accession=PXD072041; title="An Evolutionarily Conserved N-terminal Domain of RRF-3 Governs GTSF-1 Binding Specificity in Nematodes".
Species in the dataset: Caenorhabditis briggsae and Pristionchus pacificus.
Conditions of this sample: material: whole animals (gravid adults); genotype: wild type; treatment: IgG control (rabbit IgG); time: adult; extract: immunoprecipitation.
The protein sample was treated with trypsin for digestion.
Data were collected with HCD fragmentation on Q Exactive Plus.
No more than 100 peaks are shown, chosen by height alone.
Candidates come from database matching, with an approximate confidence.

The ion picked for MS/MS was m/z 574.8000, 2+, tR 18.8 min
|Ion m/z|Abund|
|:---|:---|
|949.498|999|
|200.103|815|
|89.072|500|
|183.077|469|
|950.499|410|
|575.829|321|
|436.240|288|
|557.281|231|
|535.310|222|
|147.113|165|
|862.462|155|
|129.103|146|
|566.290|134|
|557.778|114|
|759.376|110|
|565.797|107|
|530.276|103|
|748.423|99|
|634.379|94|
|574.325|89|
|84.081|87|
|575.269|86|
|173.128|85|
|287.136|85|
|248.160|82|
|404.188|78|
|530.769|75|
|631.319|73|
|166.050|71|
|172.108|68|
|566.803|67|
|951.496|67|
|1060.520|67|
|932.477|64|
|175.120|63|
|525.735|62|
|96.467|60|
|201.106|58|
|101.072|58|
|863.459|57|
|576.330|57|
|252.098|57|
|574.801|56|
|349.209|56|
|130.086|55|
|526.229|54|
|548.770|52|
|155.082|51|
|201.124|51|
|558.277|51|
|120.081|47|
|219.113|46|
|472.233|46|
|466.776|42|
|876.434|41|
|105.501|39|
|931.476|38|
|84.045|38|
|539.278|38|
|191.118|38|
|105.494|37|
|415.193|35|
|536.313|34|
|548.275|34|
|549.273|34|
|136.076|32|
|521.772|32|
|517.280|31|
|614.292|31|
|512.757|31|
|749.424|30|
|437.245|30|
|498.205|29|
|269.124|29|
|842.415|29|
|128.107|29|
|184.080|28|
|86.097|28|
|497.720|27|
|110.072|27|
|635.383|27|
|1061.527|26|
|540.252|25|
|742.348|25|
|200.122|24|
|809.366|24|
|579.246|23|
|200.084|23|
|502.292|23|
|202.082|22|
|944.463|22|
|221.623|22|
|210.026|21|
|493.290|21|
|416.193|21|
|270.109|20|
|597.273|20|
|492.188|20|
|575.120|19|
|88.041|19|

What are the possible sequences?
1. AQSNNVVSTTK: 99%

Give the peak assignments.
imm. Q-NH3 = 84.045, imm. K-NH3 = 84.081, imm. Q = 101.072, y(1)-H2O = 129.103, y(1)-NH3 = 130.086, y(1) = 147.113, a(2) = 172.108, b(2)-NH3 = 183.077, b(2)-NH3 isotope = 184.080, b(2) = 200.103, b(2) isotope = 201.106, int. SN = 202.082, y(2) = 248.160, b(3)-H2O = 269.124, b(3)-NH3 = 270.109, b(3) = 287.136, y(3) = 349.209, int. SNNV = 415.193, int. SNNV isotope = 416.193, y(4) = 436.240, y(4) isotope = 437.245, y(10)-H2O(2+) = 530.276, y(10)-NH3(2+) = 530.769, y(5) = 535.310, y(5) isotope = 536.313, y(10)(2+) = 539.278, precursor-H2O(2+) = 565.797, precursor-NH3(2+) = 566.290, precursor(2+) = 574.801, b(6) = 614.292, y(6) = 634.379, y(6) isotope = 635.383, y(7) = 748.423, y(7) isotope = 749.424, y(8) = 862.462, y(8) isotope = 863.459, y(9)-H2O = 931.476, y(9)-NH3 = 932.477, y(9) = 949.498, y(9) isotope = 950.499, y(9) 2nd isotope = 951.496, y(10)-NH3 = 1060.520, y(10)-NH3 isotope = 1061.527

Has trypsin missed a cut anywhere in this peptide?
No, none.